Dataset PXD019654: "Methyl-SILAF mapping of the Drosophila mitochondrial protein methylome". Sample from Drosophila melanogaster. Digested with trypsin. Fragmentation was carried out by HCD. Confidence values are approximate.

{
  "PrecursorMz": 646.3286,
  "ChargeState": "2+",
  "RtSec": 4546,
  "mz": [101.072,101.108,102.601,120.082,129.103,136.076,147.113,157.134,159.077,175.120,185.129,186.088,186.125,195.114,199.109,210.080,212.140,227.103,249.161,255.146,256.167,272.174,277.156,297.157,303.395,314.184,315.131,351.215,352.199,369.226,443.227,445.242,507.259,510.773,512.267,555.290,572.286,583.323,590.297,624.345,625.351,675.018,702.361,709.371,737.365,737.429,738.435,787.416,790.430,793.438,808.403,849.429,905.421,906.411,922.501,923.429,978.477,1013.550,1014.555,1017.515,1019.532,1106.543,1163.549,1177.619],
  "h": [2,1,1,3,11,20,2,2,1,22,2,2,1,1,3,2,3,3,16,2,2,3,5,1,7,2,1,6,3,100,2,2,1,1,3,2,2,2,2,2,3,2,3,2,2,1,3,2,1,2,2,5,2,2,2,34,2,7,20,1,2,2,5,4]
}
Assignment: KGQEFFADPPR
Probability: 99%
Also possible: -
Modified residues: none | Formula: C59H86N16O17 | Matched intensity: 60% | Cleavages seen: 10 of 10 | From protein: GH23780p (ND-15, Q7K1C0) | Residues: 87-97 | Residues the ladder does not order: none
Peaks accounted for: 101.072: imm. Q; 101.108: a1; 120.082: imm. F; 175.120: y1; 186.088: int GQ; 186.125: b2; 195.114: int PP; 255.146: y2-NH3; 272.174: y2; 297.157: b3-NH3; 314.184: b3; 315.131: int GQE; 351.215: y3-H2O; 352.199: y3-NH3; 369.226: y3; 443.227: b4; 555.290: y5; 572.286: b5-H2O; 590.297: b5; 702.361: y6; 709.371: a6; 737.365: b6; 808.403: b7; 849.429: y7; 905.421: b8-H2O; 906.411: b8-NH3; 923.429: b8; 978.477: y8; 1163.549: y10